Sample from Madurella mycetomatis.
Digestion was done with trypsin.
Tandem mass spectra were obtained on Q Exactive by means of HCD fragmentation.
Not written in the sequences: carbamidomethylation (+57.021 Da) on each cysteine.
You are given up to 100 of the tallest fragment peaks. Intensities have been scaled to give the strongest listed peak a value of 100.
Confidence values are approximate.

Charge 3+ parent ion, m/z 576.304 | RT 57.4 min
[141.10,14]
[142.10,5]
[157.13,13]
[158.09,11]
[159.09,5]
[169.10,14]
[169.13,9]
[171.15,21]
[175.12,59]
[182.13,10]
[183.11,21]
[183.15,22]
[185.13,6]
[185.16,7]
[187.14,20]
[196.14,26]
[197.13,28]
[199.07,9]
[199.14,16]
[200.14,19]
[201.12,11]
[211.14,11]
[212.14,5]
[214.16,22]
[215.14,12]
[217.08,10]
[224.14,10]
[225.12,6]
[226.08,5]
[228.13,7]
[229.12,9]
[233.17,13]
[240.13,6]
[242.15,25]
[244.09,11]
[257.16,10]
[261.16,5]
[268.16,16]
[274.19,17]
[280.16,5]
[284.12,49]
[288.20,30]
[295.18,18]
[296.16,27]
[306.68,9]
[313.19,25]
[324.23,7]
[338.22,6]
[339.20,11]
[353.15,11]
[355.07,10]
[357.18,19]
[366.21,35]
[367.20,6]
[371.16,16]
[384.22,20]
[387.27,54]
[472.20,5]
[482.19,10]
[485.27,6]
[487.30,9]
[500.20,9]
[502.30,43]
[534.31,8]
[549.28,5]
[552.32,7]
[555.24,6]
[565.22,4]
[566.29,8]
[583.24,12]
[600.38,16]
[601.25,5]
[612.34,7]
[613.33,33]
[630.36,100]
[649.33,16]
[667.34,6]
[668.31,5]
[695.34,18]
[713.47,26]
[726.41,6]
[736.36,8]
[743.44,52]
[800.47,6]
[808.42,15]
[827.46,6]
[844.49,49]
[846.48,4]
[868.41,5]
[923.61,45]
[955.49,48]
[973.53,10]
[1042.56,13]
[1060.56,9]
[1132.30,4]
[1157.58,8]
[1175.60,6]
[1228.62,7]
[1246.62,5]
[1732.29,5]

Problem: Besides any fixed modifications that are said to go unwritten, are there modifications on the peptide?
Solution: Modifications to report: none.

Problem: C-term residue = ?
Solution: It is arginine (R).

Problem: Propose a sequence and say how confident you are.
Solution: QLAAPADSETLQDLVR
Match probability: 0.99
Close rivals: none

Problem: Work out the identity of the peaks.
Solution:
- 141.10: internal-AP-CO
- 157.13: internal-LA-CO
- 158.09: y1-NH3
- 169.10: internal-AP
- 175.12: y1
- 185.13: internal-LA
- 187.14: internal-TL-CO
- 197.13: internal-TL-H2O
- 199.07: internal-SE-H2O
- 201.12: internal-DL-CO
- 214.16: a2
- 215.14: internal-TL
- 217.08: internal-SE
- 224.14: b2-H2O
- 225.12: b2-NH3
- 229.12: internal-DL
- 240.13: internal-AAP
- 242.15: b2
- 244.09: internal-QD
- 257.16: y2-NH3
- 274.19: y2
- 284.12: internal-PAD
- 295.18: b3-H2O
- 296.16: b3-NH3
- 306.68: y5-H2O^2+
- 313.19: b3
- 357.18: internal-LQD
- 366.21: b4-H2O
- 367.20: b4-NH3
- 371.16: internal-PADS
- 384.22: b4
- 387.27: y3
- 485.27: y4-NH3
- 500.20: internal-PADSE
- 502.30: y4
- 534.31: b6-H2O
- 552.32: b6
- 601.25: internal-PADSET
- 612.34: y5-H2O
- 613.33: y5-NH3
- 630.36: y5
- 649.33: b7-H2O
- 667.34: b7
- 726.41: y6-NH3
- 736.36: b8-H2O
- 743.44: y6
- 827.46: y7-NH3
- 844.49: y7
- 973.53: y8
- 1042.56: y9-H2O
- 1060.56: y9
- 1157.58: y10-H2O
- 1175.60: y10
- 1228.62: y11-H2O
- 1246.62: y11
Probably mixed in: QVPIILAIQR (2+), giving b2 228.13, y4 487.30, y5 600.38, y6 713.47, y8 923.61